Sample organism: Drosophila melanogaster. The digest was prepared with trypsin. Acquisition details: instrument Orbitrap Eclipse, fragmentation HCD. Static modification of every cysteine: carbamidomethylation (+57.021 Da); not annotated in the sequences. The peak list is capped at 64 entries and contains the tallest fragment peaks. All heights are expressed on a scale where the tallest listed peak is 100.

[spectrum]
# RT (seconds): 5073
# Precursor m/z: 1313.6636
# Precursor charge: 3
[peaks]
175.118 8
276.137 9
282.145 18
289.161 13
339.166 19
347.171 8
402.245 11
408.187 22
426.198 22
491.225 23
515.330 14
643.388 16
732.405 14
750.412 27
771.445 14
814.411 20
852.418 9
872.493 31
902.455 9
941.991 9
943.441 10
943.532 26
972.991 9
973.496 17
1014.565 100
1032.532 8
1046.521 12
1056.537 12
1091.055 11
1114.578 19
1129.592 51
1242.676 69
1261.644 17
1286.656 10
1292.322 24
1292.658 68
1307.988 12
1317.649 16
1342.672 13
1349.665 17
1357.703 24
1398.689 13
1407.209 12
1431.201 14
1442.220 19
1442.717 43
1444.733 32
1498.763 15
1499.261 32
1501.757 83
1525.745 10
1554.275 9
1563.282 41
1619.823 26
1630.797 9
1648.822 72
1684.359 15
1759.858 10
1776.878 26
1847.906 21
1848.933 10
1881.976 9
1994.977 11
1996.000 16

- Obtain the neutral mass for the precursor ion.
  Neutral mass: 3937.969 Da; formula: (m/z − 1.00728) × 3.

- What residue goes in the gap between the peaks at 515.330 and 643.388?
  Gap of 128.058 observed, consistent with residue mass 128.059 for glutamine (Q).

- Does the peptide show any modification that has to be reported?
  Modified: yes (cyclisation to pyroglutamate on the N-terminus and oxidation on M6).

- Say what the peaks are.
  175.118 (y1); 289.161 (y2); 402.245 (y3); 515.330 (y4); 643.388 (y5); 771.445 (y6); 872.493 (y7); 943.532 (y8); 1014.565 (y9); 1129.592 (y10); 1242.676 (y11); 1357.703 (y12); 1444.733 (y13); 1501.757 (y14); 1648.822 (y15); 1776.878 (y16); 1847.906 (y17); 1994.977 (y18); 1342.672 (y24^2+); 1442.220 (y26^2+); 1498.763 (y27^2+); 1563.282 (y28^2+); 1619.823 (y29^2+); 282.145 (b3); 339.166 (b4); 426.198 (b5); 814.411 (b8); 1056.537 (b10); 852.418 (b15^2+); 972.991 (b18^2+); 1046.521 (b19^2+); 1759.858 (y16-NH3); 1554.275 (y28-H2O^2+); 408.187 (b5-H2O); 750.412 (b8-CH4SO); 1292.322 (prec-CH4SO^3+); 1307.988 (prec-NH3^3+); 276.137 (internal M(ox)K); 347.171 (internal FAQ); 973.496 (b18^2+ 13C); 1292.658 (prec-CH4SO^3+ 13C); 1442.717 (y26^2+ 13C); 1499.261 (y27^2+ 13C)

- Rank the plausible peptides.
  #1 (pyro)-QVAGSM(ox)KLELAQYREVAAFAQFGSDLDAATQQLLNR: very high

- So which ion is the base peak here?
  mz=1014.565; ion=y9; description=the last 9 residues (AATQQLLNR), charge 1+

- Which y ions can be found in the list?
  y1, y2, y3, y4, y5, y6, y7, y8, y9, y10, y11, y12, y13, y14, y15, y16, y17, y18, y24, y26, y27, y28 and y29.

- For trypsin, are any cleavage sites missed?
  Missed after K7 and R14; count 2.